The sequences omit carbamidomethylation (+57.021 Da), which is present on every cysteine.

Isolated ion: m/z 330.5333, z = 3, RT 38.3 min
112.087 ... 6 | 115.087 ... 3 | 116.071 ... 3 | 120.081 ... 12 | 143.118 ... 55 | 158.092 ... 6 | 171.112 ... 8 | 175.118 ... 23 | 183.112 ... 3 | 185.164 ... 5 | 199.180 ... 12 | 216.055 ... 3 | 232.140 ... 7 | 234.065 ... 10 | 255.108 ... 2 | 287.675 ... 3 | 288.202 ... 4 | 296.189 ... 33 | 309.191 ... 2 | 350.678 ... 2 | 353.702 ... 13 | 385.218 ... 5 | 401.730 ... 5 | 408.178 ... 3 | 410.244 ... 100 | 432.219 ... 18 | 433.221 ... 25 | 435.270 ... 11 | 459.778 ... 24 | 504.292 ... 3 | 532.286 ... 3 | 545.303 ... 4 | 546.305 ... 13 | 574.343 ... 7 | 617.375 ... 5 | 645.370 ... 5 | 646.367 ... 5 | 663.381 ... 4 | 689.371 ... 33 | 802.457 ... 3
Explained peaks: 112.087 -> Imm-R-NH3; 120.081 -> Imm-F; 143.118 -> a2; 158.092 -> y1-NH3; 171.112 -> b2; 175.118 -> y1; 287.675 -> y4-NH3²⁺; 288.202 -> y2; 296.189 -> y4²⁺; 353.702 -> y5²⁺; 385.218 -> int IDR; 401.730 -> y6-NH3²⁺; 410.244 -> y6²⁺; 435.270 -> y3; 459.778 -> y7²⁺; 532.286 -> int IDRF; 574.343 -> y4-NH3; 689.371 -> y5-NH3; 802.457 -> y6-NH3
Shortlist:
- AVIDRFLR | firm
Molecular formula: C45H76N14O11
Mass error: -3.8 ppm
Intensity explained: 72%
Cleavages seen: 7 of 7
Source protein: Large ribosomal subunit protein bL35m (MRPL35, Q9NZE8)
Species: Homo sapiens
Observed mass: 988.578 Da

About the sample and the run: Organism(s): Homo sapiens. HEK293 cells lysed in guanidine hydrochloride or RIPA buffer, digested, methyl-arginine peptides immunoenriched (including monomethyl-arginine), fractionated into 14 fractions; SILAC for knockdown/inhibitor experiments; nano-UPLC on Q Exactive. Sample details: strain: HEK293; material: cells; extract: total proteome; method: SILAC labelling; fraction: 04. Digested with trypsin. These are HCD spectra.